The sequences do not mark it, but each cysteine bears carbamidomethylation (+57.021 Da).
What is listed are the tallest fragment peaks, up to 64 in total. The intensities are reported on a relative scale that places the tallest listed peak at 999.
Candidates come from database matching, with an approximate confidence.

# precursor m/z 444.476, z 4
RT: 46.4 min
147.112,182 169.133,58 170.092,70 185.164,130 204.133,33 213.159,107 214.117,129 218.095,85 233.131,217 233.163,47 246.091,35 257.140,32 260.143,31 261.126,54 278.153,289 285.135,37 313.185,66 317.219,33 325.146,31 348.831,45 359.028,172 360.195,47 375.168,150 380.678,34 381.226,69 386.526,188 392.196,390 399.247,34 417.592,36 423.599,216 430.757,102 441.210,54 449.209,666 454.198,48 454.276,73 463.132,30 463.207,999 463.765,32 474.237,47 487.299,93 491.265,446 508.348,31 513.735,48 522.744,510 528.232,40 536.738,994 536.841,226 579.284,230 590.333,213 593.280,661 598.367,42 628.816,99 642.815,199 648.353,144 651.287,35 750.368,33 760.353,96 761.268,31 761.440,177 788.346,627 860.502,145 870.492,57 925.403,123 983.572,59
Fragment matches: 147.112 [y1]; 185.164 [int(LV-CO)]; 213.159 [int(LV)]; 214.117 [int(VN)]; 218.095 [int(NM-CO)]; 246.091 [int(NM)]; 257.140 [int(HF-CO)]; 260.143 [y2-H2O]; 261.126 [y2-NH3]; 278.153 [y2]; 285.135 [int(HF)]; 313.185 [int(VVN)]; 375.168 [y3-NH3]; 392.196 [y3]; 454.198 [b6-H2O++]; 463.207 [b6++]; 474.237 [y4-NH3]; 491.265 [y4]; 528.232 [b7-NH3++]; 536.738 [b7++]; 590.333 [y5]; 593.280 [b8++]; 642.815 [b9++]; 651.287 [b4]; 760.353 [a5]; 788.346 [b5]; 925.403 [b6]
Candidates, best first: {"FREW[Dioxidation]HHFLVVNMK": "strong"}
Calculated mass: 1773.8773 Da
Share of listed intensity explained: 60%
Source protein: Phosphatidylethanolamine-binding protein 1 (Pebp1, P70296)
Position in protein: 81-93
Species: Mus musculus

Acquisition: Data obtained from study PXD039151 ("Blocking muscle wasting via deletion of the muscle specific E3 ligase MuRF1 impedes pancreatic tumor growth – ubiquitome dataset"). Sample source (organism): Mus musculus. The sample: material: tibialis anterior muscle (pooled); extract: diGly (K-ε-GG) ubiquitin remnant peptide enrichment. Proteins were proteolysed with trypsin. The measurements used Orbitrap Fusion Lumos as the mass spectrometer and HCD for fragmentation.